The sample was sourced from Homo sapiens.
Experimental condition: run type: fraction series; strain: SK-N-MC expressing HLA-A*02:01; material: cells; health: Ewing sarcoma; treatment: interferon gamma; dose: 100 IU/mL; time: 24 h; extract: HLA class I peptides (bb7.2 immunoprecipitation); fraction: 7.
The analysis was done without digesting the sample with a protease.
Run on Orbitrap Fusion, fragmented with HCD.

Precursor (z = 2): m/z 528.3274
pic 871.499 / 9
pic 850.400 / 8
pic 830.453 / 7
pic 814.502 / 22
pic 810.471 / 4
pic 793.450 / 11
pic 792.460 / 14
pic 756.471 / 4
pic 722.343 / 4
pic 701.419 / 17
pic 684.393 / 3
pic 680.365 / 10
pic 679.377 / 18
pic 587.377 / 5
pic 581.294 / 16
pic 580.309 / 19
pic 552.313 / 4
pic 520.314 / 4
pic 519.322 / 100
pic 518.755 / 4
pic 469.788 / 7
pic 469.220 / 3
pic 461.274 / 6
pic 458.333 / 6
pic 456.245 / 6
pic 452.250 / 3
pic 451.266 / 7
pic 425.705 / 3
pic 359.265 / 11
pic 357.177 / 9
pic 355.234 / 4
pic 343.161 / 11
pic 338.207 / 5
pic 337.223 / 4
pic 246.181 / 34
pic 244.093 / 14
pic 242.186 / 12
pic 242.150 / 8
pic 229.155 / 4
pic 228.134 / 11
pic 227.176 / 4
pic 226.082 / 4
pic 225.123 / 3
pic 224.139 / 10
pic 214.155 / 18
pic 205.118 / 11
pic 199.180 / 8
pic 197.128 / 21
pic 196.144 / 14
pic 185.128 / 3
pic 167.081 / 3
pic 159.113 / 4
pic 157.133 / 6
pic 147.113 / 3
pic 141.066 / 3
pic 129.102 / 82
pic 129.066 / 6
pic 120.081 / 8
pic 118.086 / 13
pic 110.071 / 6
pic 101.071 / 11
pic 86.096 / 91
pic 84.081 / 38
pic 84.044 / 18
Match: QLLNEVLKV
Reliability: 99%
Mass error: +1.5 ppm; Explained intensity: 73%; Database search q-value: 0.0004; Species: Homo sapiens
Explained peaks:
pic 871.499 / 9 unknown
pic 850.400 / 8 unknown
pic 830.453 / 7 unknown
pic 814.502 / 22 y_7
pic 810.471 / 4 b_7
pic 793.450 / 11 b_7-NH3
pic 792.460 / 14 b_7-H2O
pic 756.471 / 4 unknown
pic 722.343 / 4 unknown
pic 701.419 / 17 y_6
pic 684.393 / 3 y_6-NH3
pic 680.365 / 10 b_6-NH3
pic 679.377 / 18 b_6-H2O
pic 587.377 / 5 y_5
pic 581.294 / 16 b_5-NH3
pic 580.309 / 19 b_5-H2O
pic 552.313 / 4 unknown
pic 520.314 / 4 unknown
pic 519.322 / 100 p-H2O²⁺
pic 518.755 / 4 unknown
pic 469.788 / 7 b_8²⁺
pic 469.220 / 3 unknown
pic 461.274 / 6 b_8-NH3²⁺
pic 458.333 / 6 y_4
pic 456.245 / 6 int(LNEV)
pic 452.250 / 3 b_4-NH3
pic 451.266 / 7 b_4-H2O
pic 425.705 / 3 unknown
pic 359.265 / 11 y_3
pic 357.177 / 9 int(LNE)
pic 355.234 / 4 b_3
pic 343.161 / 11 int(NEV)
pic 338.207 / 5 b_3-NH3
pic 337.223 / 4 b_3-H2O
pic 246.181 / 34 y_2
pic 244.093 / 14 int(NE)
pic 242.186 / 12 int(LK)
pic 242.150 / 8 b_2
pic 229.155 / 4 y_2-NH3
pic 228.134 / 11 int(LN)
pic 227.176 / 4 int(LL)
pic 226.082 / 4 int(NE-H2O)
pic 225.123 / 3 b_2-NH3
pic 224.139 / 10 b_2-H2O
pic 214.155 / 18 a_2
pic 205.118 / 11 unknown
pic 199.180 / 8 int(LL-CO)
pic 197.128 / 21 unknown
pic 196.144 / 14 unknown
pic 185.128 / 3 unknown
pic 167.081 / 3 unknown
pic 159.113 / 4 unknown
pic 157.133 / 6 unknown
pic 147.113 / 3 unknown
pic 141.066 / 3 unknown
pic 129.102 / 82 unknown
pic 129.066 / 6 unknown
pic 120.081 / 8 unknown
pic 118.086 / 13 y_1
pic 110.071 / 6 unknown
pic 101.071 / 11 a_1
pic 86.096 / 91 imm(L/I)
pic 84.081 / 38 imm(K-NH3)
pic 84.044 / 18 imm(E-H2O)